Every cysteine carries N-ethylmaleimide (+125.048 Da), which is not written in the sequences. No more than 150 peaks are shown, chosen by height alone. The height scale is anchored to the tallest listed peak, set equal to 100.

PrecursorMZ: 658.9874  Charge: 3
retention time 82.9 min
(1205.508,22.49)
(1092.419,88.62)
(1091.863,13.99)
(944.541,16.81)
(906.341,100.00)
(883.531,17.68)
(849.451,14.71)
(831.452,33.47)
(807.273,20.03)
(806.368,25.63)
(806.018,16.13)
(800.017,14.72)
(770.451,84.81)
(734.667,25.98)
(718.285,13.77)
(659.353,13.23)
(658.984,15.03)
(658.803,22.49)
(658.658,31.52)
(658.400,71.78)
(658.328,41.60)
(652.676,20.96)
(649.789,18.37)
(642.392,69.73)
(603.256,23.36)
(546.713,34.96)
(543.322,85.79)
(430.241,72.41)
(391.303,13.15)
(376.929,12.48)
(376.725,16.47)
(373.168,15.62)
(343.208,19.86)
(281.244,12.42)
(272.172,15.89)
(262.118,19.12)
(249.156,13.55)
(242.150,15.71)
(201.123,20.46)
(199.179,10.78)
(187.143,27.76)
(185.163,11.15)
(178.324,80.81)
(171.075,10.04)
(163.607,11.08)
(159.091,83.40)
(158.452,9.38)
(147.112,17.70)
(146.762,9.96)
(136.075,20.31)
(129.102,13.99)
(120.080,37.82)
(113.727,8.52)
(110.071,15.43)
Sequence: NHCPDDVWLQVLSPAR
Assignment confidence: 99%
Other contenders: none
Mods: only the fixed ones
Formula: C87H131N25O26S
Monoisotopic mass: 1973.9418 Da
Precursor error: -0.7 ppm
Explained intensity: 51%
Residues the ladder does not order: N1-D6, P14-R16
Matched peaks: 110.071 Imm-H, 159.091 Imm-W, 201.123 int(LS), 242.150 int(LQ), 343.208 y3, 376.725 y7-H2O^2, 430.241 y4, 543.322 y5, 546.713 b8^2, 603.256 b9^2, 642.392 y6, 658.984 precursor^3, 770.451 y7, 807.273 b6, 883.531 y8, 906.341 b7, 1092.419 b8, 1205.508 b9

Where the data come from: Organisms in this study: Yarrowia lipolytica and Rhodotorula toruloides. Sample conditions: strain: IFO0880; material: cells; method: label-free data-dependent acquisition, Orbitrap Fusion Lumos. Peptides were produced with trypsin as the protease. MS2 fragmentation method: HCD.